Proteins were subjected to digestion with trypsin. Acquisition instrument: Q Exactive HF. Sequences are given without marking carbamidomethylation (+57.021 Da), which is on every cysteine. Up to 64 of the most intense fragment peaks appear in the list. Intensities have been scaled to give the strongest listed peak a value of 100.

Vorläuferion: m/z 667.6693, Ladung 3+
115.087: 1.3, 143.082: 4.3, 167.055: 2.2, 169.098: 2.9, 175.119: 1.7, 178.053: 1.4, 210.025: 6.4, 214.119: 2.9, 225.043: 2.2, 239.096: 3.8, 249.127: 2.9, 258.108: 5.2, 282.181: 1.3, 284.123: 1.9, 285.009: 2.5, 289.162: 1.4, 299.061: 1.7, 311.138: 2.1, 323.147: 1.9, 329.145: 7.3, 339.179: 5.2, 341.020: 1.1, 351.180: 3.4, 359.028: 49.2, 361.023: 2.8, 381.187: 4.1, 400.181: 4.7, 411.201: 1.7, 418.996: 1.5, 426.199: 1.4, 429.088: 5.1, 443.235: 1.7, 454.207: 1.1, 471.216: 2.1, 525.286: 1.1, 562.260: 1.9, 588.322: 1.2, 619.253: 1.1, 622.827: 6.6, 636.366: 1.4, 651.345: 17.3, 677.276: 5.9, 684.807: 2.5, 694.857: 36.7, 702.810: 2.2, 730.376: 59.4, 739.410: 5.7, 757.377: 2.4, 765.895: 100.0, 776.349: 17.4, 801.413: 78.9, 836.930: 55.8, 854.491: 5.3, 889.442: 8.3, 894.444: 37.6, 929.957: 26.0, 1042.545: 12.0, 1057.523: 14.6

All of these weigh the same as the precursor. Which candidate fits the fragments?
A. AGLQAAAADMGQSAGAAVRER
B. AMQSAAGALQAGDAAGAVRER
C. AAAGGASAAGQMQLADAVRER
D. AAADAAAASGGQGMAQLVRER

Candidate D: AAADAAAASGGQGMAQLVRER. Count of matched b and y ions: 1 for A, 2 for B, 5 for C and 15 for D.

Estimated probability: 0.99
Peaks accounted for: 115.087 [a2], 143.082 [b2], 175.119 [y1], 214.119 [b3], 258.108 [internal-AAD], 311.138 [b4-H2O], 329.145 [b4], 400.181 [b5], 443.235 [y3-NH3], 471.216 [b6], 622.827 [y11++], 651.345 [y12++], 694.857 [y13++], 730.376 [y14++], 757.377 [y15-NH3++], 765.895 [y15++], 801.413 [y16++], 836.930 [y17++], 854.491 [y7-NH3], 894.444 [y18++], 929.957 [y19++], 1042.545 [y9-NH3]